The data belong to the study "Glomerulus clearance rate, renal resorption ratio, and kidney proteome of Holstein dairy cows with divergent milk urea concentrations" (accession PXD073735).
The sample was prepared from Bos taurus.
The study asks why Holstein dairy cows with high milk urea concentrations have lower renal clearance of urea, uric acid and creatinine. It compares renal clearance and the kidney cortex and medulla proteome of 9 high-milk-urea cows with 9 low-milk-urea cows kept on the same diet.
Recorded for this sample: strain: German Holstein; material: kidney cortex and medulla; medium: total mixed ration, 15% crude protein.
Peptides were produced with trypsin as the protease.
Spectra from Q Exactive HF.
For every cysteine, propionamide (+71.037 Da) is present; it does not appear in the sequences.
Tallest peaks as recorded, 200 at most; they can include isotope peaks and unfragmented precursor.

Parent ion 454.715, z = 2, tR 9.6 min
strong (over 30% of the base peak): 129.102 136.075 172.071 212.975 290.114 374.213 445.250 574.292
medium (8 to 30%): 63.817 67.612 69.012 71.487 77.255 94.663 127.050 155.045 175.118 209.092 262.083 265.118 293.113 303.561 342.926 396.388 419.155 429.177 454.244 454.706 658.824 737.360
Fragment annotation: {"136.075": "immonium Y", "155.045": "b2-NH3+", "172.071": "b2+", "175.118": "y1+", "265.118": "YE-CO internal", "293.113": "YE internal", "374.213": "y3+", "445.250": "y4+", "574.292": "y5+", "737.360": "y6+"}
Peptide: GNYEAAQR
Confidence in the match: 99%
Calculated mass: 907.4148 Da
Explained intensity: 49%
Bonds covered: 5 of 7
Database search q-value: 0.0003
From protein: Serum amyloid A-4 protein (SAA4, Q32L76)
Taxon: Bos taurus
Neutral mass: 907.415 Da
Order taken from the database: G1-N2, A6-Q7